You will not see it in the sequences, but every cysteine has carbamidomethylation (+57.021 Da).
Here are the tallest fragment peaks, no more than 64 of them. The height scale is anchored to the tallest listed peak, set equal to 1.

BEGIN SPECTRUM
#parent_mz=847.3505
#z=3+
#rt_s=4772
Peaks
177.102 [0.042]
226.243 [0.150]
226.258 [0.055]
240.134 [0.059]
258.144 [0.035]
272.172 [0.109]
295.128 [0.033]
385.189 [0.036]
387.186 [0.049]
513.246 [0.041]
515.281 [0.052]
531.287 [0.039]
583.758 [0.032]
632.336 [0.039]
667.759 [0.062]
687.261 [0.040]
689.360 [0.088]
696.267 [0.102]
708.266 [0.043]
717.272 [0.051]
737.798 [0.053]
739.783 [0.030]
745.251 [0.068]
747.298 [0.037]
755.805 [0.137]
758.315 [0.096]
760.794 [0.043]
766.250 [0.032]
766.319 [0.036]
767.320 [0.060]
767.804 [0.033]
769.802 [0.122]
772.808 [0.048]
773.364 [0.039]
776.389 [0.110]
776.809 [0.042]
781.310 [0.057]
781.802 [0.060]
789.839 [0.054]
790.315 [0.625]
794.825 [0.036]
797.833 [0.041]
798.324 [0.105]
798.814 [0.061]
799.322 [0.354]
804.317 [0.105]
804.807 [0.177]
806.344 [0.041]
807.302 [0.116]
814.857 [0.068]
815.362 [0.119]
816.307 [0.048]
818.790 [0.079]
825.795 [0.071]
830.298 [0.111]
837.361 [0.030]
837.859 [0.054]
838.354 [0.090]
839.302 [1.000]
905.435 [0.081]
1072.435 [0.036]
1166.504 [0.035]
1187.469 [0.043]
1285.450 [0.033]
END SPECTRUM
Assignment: AMS[Phospho]LQMDSTSLENM[Oxidation]ESGTSTAPR [tentative]; alternatively AMSLQMDSTS[Phospho]LENM[Oxidation]ESGTSTAPR [doubtful]; alternatively AMSLQMDS[Phospho]TSLENM[Oxidation]ESGTSTAPR [doubtful]; alternatively AMSLQMDST[Phospho]SLENM[Oxidation]ESGTSTAPR [doubtful]
Same sequence; the site is what is uncertain.
Fragment annotation (top candidate):
776.389	y8
272.172	y2
689.360	y7
905.435	y9
513.246	b5-H3PO4
531.287	y5
632.336	y6
385.189	b4-H3PO4
1166.504	y11
583.758	y11++

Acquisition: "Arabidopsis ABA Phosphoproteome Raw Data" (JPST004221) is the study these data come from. In terms of species, the sample is from Arabidopsis thaliana. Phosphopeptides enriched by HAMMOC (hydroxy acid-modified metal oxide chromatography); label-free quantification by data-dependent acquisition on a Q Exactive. Conditions of this sample: strain: Col-0; genotype: wild type; material: root; treatment: abscisic acid (ABA); dose: 50 µM; time: 0 min; extract: phosphopeptide enrichment (HAMMOC). The digestion used trypsin. Setup: Q Exactive, HCD.